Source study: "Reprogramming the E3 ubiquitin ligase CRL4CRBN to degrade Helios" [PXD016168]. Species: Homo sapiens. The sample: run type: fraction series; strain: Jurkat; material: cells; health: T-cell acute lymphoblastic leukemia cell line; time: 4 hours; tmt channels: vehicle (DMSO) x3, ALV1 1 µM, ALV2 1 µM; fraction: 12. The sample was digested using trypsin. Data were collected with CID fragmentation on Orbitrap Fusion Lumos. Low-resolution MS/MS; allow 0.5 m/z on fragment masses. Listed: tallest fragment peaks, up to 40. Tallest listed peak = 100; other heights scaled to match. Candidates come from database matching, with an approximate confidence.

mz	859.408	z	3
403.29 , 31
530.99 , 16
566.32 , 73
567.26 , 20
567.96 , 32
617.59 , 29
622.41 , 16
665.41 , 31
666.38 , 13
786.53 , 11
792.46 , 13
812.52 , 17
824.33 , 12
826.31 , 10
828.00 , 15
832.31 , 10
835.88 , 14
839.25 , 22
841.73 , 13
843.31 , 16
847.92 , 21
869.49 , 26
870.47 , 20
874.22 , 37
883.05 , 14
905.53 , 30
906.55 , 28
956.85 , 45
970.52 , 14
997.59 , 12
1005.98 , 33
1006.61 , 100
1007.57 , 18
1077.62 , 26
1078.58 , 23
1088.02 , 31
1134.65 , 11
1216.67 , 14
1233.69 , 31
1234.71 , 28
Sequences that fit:
1. [+229.1629]-DEGFNITAGVDEETGFVYGGNR - 99%
Matched intensity: 67%; Cleavages seen: 12 of 21; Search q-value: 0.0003; Observed mass: 2575.202 Da
Peak labels:
y(4): 403.29
y(5): 566.32
y(5) 13C: 567.26
b(9)++: 567.96
y(6): 665.41
y(6) 13C: 666.38
b(5): 792.46
y(7): 812.52
y(8): 869.49
b(15)-H2O++: 874.22
b(15)++: 883.05
b(6): 905.53
b(16)++: 956.85
y(9): 970.52
b(17)++: 1005.98
b(7): 1006.61
b(7) 13C: 1007.57
b(8): 1077.62
b(9): 1134.65
b(10)-NH3: 1216.67
b(10): 1233.69
b(10) 13C: 1234.71